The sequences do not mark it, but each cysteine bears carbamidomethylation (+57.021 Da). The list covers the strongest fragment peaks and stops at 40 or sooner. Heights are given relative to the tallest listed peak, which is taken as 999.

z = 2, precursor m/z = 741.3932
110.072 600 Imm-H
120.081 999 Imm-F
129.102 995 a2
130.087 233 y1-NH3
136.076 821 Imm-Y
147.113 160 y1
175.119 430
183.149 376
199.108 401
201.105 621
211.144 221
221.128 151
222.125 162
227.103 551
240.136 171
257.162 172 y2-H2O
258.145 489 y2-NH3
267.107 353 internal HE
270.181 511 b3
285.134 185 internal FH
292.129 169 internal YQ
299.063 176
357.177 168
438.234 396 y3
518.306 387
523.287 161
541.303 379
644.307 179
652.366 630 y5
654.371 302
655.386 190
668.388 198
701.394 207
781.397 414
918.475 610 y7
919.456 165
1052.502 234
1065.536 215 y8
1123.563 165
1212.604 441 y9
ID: GVIFFHETLYQK
Conf.: 99%
Modifications: none
Mass error: +0.3 ppm
Protein match: Fructose-bisphosphate aldolase C (ALDOC, P09972)
Protein positions: 76-87
Species: Homo sapiens
Order not fixed by the main ion series: G1-I3, H6-E7, T8-L9, Y10-Q11

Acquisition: The origin of the sample is Homo sapiens. Acquired with HCD fragmentation.